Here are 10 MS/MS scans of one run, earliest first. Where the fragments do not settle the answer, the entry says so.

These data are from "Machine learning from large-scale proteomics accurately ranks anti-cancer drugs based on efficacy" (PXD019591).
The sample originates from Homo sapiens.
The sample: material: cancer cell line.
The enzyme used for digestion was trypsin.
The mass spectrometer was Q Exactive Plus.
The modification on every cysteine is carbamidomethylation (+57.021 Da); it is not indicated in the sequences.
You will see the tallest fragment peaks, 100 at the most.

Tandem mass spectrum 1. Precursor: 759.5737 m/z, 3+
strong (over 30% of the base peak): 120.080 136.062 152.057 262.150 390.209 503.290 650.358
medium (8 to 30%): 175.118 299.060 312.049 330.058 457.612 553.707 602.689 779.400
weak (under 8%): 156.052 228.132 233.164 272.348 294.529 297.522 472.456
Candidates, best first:
1) INS(ph)S(ph)GES(ph)GDES(ph)DEFLQSR	80%
Peaks accounted for: 650.36 (y_5+), 503.29 (y_4+), 390.21 (y_3+), 262.15 (y_2+), 120.08 (F immonium), 779.40 (y_6+), 175.12 (y_1+), 228.13 (b_2+)

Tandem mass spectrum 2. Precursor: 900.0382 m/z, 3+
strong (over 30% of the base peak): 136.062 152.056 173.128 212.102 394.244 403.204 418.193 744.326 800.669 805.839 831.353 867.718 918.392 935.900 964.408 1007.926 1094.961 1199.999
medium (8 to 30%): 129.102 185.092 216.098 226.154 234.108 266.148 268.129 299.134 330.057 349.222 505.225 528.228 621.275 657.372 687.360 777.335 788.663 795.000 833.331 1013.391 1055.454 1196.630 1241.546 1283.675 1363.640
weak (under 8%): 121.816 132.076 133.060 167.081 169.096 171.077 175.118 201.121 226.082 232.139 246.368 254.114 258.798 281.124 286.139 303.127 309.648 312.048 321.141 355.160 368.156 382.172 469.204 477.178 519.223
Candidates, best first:
1) SIPNSSSGPYGS(ph)QDSVHSSPEDGGGGR	98%
Intensity explained: 53%
Cleavages seen: 10 of 26
Source protein: E3 ubiquitin-protein ligase ZNRF2 (ZNRF2, Q8NHG8)
Location: 102-128
Peaks accounted for: 918.39 (y_10+), 403.20 (y_5+), 744.33 (y_8+), 173.13 (a_2+), 212.10 (int. PN), 964.41 (y_20-H3PO4++), 935.90 (y_19-H3PO4++), 1007.93 (y_21-H3PO4++), 831.35 (y_9+), 805.84 (y_17-H3PO4++), 1094.96 (y_23-H3PO4++), 1055.45 (y_11+), 299.13 (int. PNS), 528.23 (y_11++), 833.33 (y_25+++), 777.34 (y_16-H3PO4++), 1241.55 (y_13+), 1013.39 (y_20++), 621.28 (y_13++), 185.09 (int. SP), 232.14 (y_2+), 167.08 (int. SP-H2O), 175.12 (y_1+), 201.12 (b_2+), 519.22 (y_11-H2O++), 281.12 (int. PNS-H2O)

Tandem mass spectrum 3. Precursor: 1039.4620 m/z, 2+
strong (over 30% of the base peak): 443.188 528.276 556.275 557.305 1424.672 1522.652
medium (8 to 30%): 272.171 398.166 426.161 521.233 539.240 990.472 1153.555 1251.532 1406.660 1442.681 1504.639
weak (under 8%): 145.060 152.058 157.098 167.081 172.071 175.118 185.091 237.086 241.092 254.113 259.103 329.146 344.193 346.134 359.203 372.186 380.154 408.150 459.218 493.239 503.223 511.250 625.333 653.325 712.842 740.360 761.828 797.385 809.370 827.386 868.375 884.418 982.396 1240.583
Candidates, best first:
1) PSSGNIPSSPTASGGGS(ph)PTSPR	90%
2) PSSGNIPSSPTAS(ph)GGGSPTSPR	10%
Too few site-determining ions to place the modification firmly.
Intensity explained: 87%
Cleavages seen: 13 of 21
Source protein: Bridging integrator 2 (BIN2, Q9UBW5)
Location: 428-449
Peaks accounted for (first sequence): 1424.67 (y_16-H3PO4+), 556.28 (b_6+), 1522.65 (y_16+), 528.28 (a_6+), 557.31 (y_5+), 443.19 (b_5+), 426.16 (b_5-NH3+), 1153.56 (y_13-H3PO4+), 272.17 (y_2+), 539.24 (b_6-NH3+), 1251.53 (y_13+), 1504.64 (y_16-H2O+), 990.47 (precursor-H3PO4++), 884.42 (y_10-H3PO4+), 359.20 (y_3+), 1240.58 (b_14+), 797.39 (y_9-H3PO4+), 259.10 (int. SGN), 254.11 (b_3-H2O+), 982.40 (y_10+), 712.84 (y_16-H3PO4++), 827.39 (b_9+), 761.83 (y_16++), 372.19 (int. SGNI), 175.12 (y_1+), 185.09 (b_2+), 809.37 (b_9-H2O+), 625.33 (a_7+), 740.36 (b_8+), 346.13 (int. SSGN), 167.08 (b_2-H2O+), 329.15 (b_4+), 157.10 (a_2+), 653.33 (b_7+), 172.07 (int. GN), 241.09 (int. SGN-H2O), 145.06 (int. SG)

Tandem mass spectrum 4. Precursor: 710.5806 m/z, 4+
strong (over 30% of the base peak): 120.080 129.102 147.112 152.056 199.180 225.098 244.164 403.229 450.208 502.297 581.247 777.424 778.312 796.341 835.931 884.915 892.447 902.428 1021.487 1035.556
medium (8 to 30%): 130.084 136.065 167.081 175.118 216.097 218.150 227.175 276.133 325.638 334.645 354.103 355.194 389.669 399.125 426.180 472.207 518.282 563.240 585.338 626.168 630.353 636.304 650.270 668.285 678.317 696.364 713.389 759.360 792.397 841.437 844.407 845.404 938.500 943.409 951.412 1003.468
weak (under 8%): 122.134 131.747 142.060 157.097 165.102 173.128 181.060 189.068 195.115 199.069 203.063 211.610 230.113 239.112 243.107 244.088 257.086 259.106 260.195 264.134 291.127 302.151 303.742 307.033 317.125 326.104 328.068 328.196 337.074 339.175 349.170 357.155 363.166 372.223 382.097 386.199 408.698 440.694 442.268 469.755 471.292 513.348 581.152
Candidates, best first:
1) HSPQMSQFQSLTHQS(ph)PPQQNVQPK	60%
2) HSPQMSQFQS(ph)LTHQSPPQQNVQPK	25%
3) HSPQMSQFQSLT(ph)HQSPPQQNVQPK	10%
Too few site-determining ions to place the modification firmly.
Source protein: Bromodomain-containing protein 4 (BRD4, O60885)
Location: 1069-1092
Peaks accounted for (first sequence): 120.08 (F immonium), 1035.56 (y_9+), 450.21 (b_4+), 244.16 (y_2+), 796.34 (b_7+), 581.25 (b_5+), 835.93 (y_15-H3PO4++), 225.10 (b_2+), 129.10 (y_1-H2O+), 884.92 (y_15++), 147.11 (y_1+), 650.27 (b_6-H2O+), 943.41 (b_8+), 334.65 (b_6++), 713.39 (y_6+), 216.10 (int. SQ), 325.64 (b_6-H2O++), 938.50 (y_8+), 668.29 (b_6+), 276.13 (int. QF), 696.36 (y_6-NH3+), 472.21 (b_8++), 355.19 (y_3-NH3+), 518.28 (y_9++), 951.41 (b_16++), 130.08 (y_1-NH3+), 585.34 (y_5+), 636.30 (b_11++), 563.24 (b_5-H2O+), 389.67 (b_7-H2O++), 469.76 (y_8++), 239.11 (int. TH), 372.22 (y_3+), 291.13 (b_5++), 471.29 (y_4+), 243.11 (int. QN), 363.17 (int. SQF), 195.12 (int. PP)

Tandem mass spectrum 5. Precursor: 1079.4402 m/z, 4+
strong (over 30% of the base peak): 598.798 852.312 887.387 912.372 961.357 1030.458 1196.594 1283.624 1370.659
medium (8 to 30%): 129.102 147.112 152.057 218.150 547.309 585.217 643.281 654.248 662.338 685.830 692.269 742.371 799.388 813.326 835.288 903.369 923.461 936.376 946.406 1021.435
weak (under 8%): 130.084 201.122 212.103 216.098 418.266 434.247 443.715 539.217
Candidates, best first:
1) NTADHDES(ph)PPRT(ph)PTGNAPSSES(ph)DIDISSPNVSHDESIAK	35%
2) NTADHDES(ph)PPRT(ph)PTGNAPSS(ph)ESDIDISSPNVSHDESIAK	35%
3) NTADHDES(ph)PPRT(ph)PTGNAPS(ph)SESDIDISSPNVSHDESIAK	15%
Too few site-determining ions to place the modification firmly.
Source protein: Histone acetyltransferase KAT7 (KAT7, O95251)
Location: 117-155
Peaks accounted for (first sequence): 852.31 (b_8-H3PO4+), 1196.59 (y_11+), 598.80 (y_11++), 1370.66 (y_13+), 961.36 (b_17++), 912.37 (b_17-H3PO4++), 1283.62 (y_12+), 692.27 (b_12-H3PO4++), 799.39 (y_7+), 654.25 (b_6+), 685.83 (y_13++), 547.31 (y_5+), 218.15 (y_2+), 662.34 (y_6+), 742.37 (y_14++), 129.10 (y_1-H2O+), 147.11 (y_1+), 443.72 (y_8++), 418.27 (y_4+), 539.22 (b_5+), 212.10 (int. PN), 201.12 (y_2-NH3+), 216.10 (b_2+), 130.08 (y_1-NH3+)

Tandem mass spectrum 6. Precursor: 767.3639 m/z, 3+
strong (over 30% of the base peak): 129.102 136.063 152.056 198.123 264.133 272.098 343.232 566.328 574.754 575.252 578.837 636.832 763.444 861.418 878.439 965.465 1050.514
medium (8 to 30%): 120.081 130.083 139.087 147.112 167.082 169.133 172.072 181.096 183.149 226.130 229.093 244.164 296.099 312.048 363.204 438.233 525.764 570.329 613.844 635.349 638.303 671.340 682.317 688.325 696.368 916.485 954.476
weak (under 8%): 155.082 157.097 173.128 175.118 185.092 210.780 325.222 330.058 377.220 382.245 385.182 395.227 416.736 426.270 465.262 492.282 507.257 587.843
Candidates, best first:
1) KS(ph)PSGPVKS(ph)PPLSPVGTT(ph)PVK	90%
2) KS(ph)PSGPVKS(ph)PPLSPVGT(ph)TPVK	5%
Too few site-determining ions to place the modification firmly.
Intensity explained: 44%
Cleavages seen: 9 of 20
Source protein: Ashwin (C2orf49, Q9BVC5)
Location: 181-201
Peaks accounted for (first sequence): 129.10 (y_1-H2O+), 763.44 (b_8-H3PO4+), 878.44 (y_8+), 636.83 (y_12++), 198.12 (b_2-H3PO4+), 566.33 (int. PSGPVK), 861.42 (b_8+), 965.47 (y_9+), 343.23 (y_3+), 682.32 (y_6+), 635.35 (b_7-H3PO4+), 147.11 (y_1+), 296.10 (b_2+), 954.48 (y_18++), 671.34 (y_13-H3PO4++), 438.23 (int. PSGPV), 587.84 (y_12-H3PO4++), 492.28 (int. PPLSP), 426.27 (y_4-H3PO4+), 395.23 (int. PPLS), 382.25 (int. GPVK), 325.22 (y_3-H2O+)

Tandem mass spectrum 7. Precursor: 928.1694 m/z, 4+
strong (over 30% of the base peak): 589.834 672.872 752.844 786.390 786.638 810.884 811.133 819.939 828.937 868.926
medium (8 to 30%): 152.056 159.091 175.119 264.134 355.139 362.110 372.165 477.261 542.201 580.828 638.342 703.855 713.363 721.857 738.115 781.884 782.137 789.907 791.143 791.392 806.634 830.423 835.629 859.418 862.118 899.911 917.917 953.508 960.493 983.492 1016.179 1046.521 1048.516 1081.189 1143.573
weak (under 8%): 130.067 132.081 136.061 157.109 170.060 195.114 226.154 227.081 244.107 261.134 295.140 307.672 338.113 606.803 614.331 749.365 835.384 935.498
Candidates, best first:
1) WGQPPS(ph)PTPVPRPPDADPNT(ph)PS(ph)PKPLEGRPER	55%
2) WGQPPSPT(ph)PVPRPPDADPNT(ph)PS(ph)PKPLEGRPER	25%
Too few site-determining ions to place the modification firmly.
Peaks accounted for (first sequence): 672.87 (y_12-H3PO4++), 868.93 (y_15-H3PO4++), 589.83 (y_10++), 721.86 (y_12++), 362.11 (int. PPS(ph)), 372.17 (b_3+), 917.92 (y_15++), 159.09 (W immonium), 477.26 (y_8++), 580.83 (y_10-H2O++), 835.63 (y_29++++ iso1), 355.14 (b_3-NH3+), 175.12 (y_1+), 953.51 (y_8+), 244.11 (b_2+), 835.38 (y_29++++), 614.33 (y_5+), 935.50 (y_8-H2O+), 157.11 (y_1-H2O+), 307.67 (y_5++)

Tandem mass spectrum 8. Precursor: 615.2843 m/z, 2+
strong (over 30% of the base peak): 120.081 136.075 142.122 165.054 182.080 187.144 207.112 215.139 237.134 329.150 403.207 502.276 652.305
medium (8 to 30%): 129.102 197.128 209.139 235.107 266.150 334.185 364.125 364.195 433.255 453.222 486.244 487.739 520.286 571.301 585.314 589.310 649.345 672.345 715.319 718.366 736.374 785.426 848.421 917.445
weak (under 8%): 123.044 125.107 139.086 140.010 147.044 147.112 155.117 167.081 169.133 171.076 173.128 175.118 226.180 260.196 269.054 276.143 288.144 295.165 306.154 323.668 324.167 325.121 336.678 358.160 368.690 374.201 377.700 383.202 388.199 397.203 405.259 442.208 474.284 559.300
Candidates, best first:
1) ITS(ph)PVHVSFY	98%
Intensity explained: 57%
Cleavages seen: 6 of 9
Source protein: Nuclear factor of activated T-cells, cytoplasmic 1 (NFATC1, O95644)
Location: 668-677
Peaks accounted for: 120.08 (F immonium), 182.08 (y_1+), 136.08 (Y immonium), 187.14 (a_2+), 652.31 (y_5+), 329.15 (y_2+), 237.13 (int. VH), 207.11 (int. SF-CO), 215.14 (b_2+), 848.42 (y_7+), 334.19 (int. PVH), 433.26 (int. PVHV), 917.45 (y_8-H3PO4+), 235.11 (int. SF), 520.29 (int. PVHVS), 209.14 (int. VH-CO), 197.13 (b_2-H2O+), 715.32 (b_6+), 364.13 (b_3-H2O+), 324.17 (int. HVS), 306.15 (int. HVS-H2O), 442.21 (b_8-H2O++), 358.16 (b_6++), 269.05 (int. TS(ph))

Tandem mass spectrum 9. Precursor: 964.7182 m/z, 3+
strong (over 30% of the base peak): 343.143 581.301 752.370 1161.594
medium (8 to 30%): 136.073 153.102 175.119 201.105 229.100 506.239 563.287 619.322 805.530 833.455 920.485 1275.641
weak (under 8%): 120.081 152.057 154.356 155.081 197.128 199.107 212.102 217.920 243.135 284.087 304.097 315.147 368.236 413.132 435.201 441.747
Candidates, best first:
1) S(ph)DSTNSEDNY(ph)VPM(ox)NPGSSTLLAMER picked at isotope +1	15%
2) SDS(ph)TNSEDNY(ph)VPM(ox)NPGSSTLLAMER picked at isotope +1	10%
3) SDSTNS(ph)EDNY(ph)VPM(ox)NPGSSTLLAMER picked at isotope +1	10%
4) S(ph)DSTNS(ph)EDNYVPM(ox)NPGSSTLLAMER picked at isotope +1	10%
Too few site-determining ions to place the modification firmly.
Peaks accounted for (first sequence): 1161.59 (y_11+), 581.30 (y_11++), 920.49 (y_8+), 506.24 (y_4+), 1275.64 (y_12+), 619.32 (y_5+), 833.46 (y_7+), 175.12 (y_1+), 435.20 (y_3+), 155.08 (int. PG), 197.13 (int. VP), 212.10 (int. NP)

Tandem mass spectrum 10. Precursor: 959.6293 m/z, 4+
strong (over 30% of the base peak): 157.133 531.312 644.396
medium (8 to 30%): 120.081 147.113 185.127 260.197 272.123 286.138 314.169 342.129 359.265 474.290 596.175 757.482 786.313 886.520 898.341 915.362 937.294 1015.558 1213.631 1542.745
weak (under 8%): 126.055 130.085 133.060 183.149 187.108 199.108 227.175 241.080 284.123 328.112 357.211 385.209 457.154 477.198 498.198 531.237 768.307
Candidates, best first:
1) ALENGDADEPS(ph)FS(ph)DPEDFVDDVS(ph)EEELLGDVLK	80%
Peaks accounted for: 531.31 (y_5+), 644.40 (y_6+), 157.13 (a_2+), 886.52 (y_8+), 757.48 (y_7+), 120.08 (F immonium), 915.36 (b_9+), 185.13 (b_2+), 1015.56 (y_9+), 342.13 (int. DEP), 898.34 (b_9-NH3+), 260.20 (y_2+), 1213.63 (y_11-H3PO4+), 147.11 (y_1+), 786.31 (b_8+), 1542.75 (y_14-H3PO4+), 272.12 (int. GDV), 474.29 (y_4+), 314.17 (b_3+), 359.27 (y_3+), 286.14 (int. LGD), 130.09 (y_1-NH3+), 768.31 (b_8-H2O+), 385.21 (int. LGDV), 457.15 (int. DPED), 227.18 (int. LL), 477.20 (int. DFVD)